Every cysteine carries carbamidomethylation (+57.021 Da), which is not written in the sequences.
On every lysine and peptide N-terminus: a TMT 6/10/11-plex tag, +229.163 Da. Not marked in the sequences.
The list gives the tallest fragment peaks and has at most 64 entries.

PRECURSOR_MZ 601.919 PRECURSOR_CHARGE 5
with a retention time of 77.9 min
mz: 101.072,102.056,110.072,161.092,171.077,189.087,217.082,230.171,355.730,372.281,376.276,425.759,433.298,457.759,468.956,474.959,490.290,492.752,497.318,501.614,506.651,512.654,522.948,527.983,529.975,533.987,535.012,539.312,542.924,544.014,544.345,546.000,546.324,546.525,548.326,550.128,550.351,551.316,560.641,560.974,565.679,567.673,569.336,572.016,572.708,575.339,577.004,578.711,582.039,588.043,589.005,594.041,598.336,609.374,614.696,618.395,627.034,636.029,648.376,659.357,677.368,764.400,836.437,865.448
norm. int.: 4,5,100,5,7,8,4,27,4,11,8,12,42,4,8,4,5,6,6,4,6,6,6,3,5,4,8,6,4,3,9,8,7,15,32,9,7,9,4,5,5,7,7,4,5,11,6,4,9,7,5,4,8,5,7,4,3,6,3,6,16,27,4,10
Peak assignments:
y1: 376.276
y2: 433.298
y3: 548.326
y4: 677.368
y5: 764.400
y6: 865.448
b2: 490.290
y4-H2O: 659.357
y7-H2O 2+: 492.752
b6-H3PO4 2+: 457.759
internal TS-CO: 161.092
internal TS-H2O: 171.077
internal TS: 189.087
internal SE: 217.082
Q immonium: 101.072
E immonium: 102.056
H immonium: 110.072
intact tag: 230.171
ID: M[+15.9949]IQRGT[+79.9663]QKS[+79.9663]IIIHTSEDGK (highly likely)
Modified residues: oxidation on M1, phosphorylation on T6 and phosphorylation on S9 | Formula: C114[13C]12H218N31[15N]3O43P2S | Calculated mass: 3004.5427 Da | Share of listed intensity explained: 52% | Order taken from the database: M1-I2, Q3-H13

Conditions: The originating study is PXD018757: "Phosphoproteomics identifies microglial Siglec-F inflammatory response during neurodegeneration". Sample source (organism): Mus musculus. Recorded for this sample: method: TMT labelled, phosphopeptide enrichment, LC-MS/MS. Digest: trypsin. The fragmentation method was HCD.